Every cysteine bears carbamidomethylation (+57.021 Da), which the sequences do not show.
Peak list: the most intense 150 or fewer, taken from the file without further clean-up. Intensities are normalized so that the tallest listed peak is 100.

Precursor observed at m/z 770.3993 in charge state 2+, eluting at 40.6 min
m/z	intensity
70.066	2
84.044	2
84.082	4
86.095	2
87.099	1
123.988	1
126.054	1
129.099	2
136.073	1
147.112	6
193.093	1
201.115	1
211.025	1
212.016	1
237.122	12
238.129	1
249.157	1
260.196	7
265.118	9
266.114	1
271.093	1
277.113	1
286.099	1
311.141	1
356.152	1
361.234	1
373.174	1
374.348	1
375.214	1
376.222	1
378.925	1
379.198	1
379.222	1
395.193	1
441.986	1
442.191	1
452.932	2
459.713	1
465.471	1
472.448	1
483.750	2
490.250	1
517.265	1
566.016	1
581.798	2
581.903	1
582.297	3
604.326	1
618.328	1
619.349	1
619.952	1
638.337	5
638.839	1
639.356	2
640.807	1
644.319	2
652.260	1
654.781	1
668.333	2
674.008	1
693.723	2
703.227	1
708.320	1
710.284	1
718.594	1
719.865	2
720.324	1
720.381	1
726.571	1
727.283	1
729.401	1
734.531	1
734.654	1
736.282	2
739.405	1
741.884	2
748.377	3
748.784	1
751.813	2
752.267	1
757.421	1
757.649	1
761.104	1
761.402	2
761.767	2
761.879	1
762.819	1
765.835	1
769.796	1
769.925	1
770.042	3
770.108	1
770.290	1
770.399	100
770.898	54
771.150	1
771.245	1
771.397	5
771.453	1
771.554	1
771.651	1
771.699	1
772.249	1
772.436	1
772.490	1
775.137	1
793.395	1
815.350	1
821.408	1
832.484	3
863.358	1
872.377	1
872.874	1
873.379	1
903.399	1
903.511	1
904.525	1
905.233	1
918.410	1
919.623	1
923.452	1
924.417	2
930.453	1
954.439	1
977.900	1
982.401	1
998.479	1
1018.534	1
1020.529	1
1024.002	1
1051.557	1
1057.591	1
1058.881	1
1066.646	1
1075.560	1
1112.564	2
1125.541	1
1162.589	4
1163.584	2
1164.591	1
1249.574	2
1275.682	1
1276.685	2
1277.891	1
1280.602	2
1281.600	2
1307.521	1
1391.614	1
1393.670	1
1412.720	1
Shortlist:
1. TYISGDALTKDDIK, probability 0.99
Molecular formula: C67H110N16O25 | Precursor mass error: +0.8 ppm | Bonds covered: 11 of 13 | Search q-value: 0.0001 | Stretches of unproven order: T9-K10
Peak assignments: prec 2+ 770.399; prec 2+ isotope 770.898; a2 237.122; b2 265.118; y2 260.196; y1 147.112; y12 2+ 638.337; prec 2+ 2nd isotope 771.397; y11 1162.589; imm(K-NH3) 84.082; y11 2+ isotope 582.297; y7 832.484; imm(L/I) 86.095; b12 1280.602; y11 2+ 581.798; y11 isotope 1163.584; prec-H2O 2+ 761.402; b12 isotope 1281.600; y13 2+ 719.865; y10 1075.560; b13 1393.670; internal-ISGD 373.174; imm(Y) 136.073; y12 1275.682; y12 2+ isotope 638.839; y4 490.250; b12 2+ 640.807; b10-NH3 2+ 517.265; b7 708.320; y8 903.511; b8 821.408; y11 2nd isotope 1164.591; prec-NH3 2+ 761.879; y9 1018.534

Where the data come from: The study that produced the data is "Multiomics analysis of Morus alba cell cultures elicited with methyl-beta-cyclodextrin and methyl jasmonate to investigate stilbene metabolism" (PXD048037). The sample is from Morus alba. The sample: material: suspension culture cells; extract: total protein, phenol extraction, tryptic digest. Peptides were generated by digestion with trypsin. Peptides were fragmented with CID and the spectra were recorded on 6550 iFunnel Q-TOF LC/MS.